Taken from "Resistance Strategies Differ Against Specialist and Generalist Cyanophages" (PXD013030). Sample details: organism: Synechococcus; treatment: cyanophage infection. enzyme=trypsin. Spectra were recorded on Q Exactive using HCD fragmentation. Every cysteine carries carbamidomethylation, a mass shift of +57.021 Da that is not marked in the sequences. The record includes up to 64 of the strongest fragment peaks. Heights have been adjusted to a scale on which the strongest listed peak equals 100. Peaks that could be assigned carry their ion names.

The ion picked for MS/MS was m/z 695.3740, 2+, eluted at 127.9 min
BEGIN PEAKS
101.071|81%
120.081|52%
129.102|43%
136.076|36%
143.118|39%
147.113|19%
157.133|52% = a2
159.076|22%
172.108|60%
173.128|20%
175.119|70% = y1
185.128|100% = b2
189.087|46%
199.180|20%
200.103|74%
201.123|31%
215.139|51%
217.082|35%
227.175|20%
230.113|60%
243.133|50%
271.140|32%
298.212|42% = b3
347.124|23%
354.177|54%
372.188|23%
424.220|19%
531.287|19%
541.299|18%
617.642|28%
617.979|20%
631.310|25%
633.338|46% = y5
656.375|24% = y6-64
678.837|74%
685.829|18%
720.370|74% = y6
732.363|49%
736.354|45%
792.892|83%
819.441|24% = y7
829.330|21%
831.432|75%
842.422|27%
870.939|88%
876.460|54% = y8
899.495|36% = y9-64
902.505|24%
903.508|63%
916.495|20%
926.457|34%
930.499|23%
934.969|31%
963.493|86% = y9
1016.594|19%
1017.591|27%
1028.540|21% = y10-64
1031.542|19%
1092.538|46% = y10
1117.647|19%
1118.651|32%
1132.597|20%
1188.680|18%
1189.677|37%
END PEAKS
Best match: ALLESGVSPM(ox)TLR [0.99]
Calculated monoisotopic mass: 1388.7334 Da | Share of listed intensity explained: 26% | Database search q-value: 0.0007 | Order not shown by the fragments: A1-L2, P9-L12